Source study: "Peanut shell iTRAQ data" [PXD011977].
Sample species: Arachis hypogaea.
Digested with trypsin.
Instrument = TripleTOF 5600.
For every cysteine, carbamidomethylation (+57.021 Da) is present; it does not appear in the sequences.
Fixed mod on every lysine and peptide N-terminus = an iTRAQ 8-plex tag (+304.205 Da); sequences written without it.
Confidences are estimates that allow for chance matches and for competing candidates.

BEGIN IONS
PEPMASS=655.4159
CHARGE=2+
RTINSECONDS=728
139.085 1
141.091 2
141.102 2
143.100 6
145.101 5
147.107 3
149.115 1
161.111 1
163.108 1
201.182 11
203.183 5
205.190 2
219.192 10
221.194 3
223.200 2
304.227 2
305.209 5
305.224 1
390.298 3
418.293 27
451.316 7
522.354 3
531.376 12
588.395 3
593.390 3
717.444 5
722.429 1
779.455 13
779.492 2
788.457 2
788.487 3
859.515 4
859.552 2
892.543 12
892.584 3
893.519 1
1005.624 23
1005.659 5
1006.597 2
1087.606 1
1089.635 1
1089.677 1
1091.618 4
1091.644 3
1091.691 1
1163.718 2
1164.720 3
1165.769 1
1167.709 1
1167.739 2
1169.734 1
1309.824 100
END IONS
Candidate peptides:
1. LIGEAAK: 0.99
PTMs: only the fixed ones
Cleavages seen: 6 of 6
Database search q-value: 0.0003
Measured neutral mass: 1308.817 Da
Residues whose order the peaks leave open: none
Peak identities:
intact tag 305.21
a1 390.30
b1 418.29
y1 451.32
y2 522.35
b2 531.38
b3 588.40
y3 593.39
b4 717.44
y4 722.43
y5 779.46
b5 788.49
b6 859.52
y6 892.54
precursor 1309.82